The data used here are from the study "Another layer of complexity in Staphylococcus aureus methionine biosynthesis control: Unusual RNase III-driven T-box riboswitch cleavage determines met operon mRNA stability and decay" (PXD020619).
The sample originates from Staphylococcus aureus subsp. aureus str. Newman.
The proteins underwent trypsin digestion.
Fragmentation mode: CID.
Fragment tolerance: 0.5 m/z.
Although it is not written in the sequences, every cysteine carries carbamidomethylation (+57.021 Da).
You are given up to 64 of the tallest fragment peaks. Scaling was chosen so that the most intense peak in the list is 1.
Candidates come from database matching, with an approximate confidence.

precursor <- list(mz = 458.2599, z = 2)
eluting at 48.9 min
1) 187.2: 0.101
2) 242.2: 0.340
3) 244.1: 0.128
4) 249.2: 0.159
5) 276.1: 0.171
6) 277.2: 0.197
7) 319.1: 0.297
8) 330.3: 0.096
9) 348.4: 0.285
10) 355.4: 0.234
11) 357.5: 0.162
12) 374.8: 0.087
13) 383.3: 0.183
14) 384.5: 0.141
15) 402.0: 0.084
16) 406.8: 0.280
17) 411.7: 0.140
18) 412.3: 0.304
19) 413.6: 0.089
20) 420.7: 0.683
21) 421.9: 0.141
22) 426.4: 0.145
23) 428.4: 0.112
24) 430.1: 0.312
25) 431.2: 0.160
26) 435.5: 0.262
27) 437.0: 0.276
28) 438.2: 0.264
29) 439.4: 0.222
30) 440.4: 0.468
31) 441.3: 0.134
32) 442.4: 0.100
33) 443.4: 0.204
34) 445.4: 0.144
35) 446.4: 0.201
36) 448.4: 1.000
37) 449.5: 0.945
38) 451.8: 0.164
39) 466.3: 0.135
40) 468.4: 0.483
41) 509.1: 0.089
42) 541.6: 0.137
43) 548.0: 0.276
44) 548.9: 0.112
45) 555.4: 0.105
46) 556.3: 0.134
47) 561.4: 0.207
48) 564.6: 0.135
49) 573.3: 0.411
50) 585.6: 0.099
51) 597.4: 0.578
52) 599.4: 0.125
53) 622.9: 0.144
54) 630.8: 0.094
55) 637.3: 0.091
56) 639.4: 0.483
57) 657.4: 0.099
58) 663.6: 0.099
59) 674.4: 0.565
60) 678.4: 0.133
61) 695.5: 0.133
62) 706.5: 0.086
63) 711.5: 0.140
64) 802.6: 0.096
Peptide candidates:
  LKLLENEG - 99%
Mods: none
Theoretical neutral mass: 914.5073 Da
Mass error: -2.2 ppm
Cleavages seen: 6 of 7
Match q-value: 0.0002
From protein: 3-phosphoshikimate 1-carboxyvinyltransferase (aroA, A6QH15)
Protein's organism: Staphylococcus aureus
Order not shown by the fragments: E7-G8
What each peak is: 448.4 is y4 | 597.4 is b5 | 674.4 is y6 | 468.4 is b4 | 242.2 is b2 | 319.1 is y3 | 355.4 is b3 | 561.4 is y5 | 711.5 is b6 | 187.2 is y2-H2O | 802.6 is y7 | 402.0 is y7++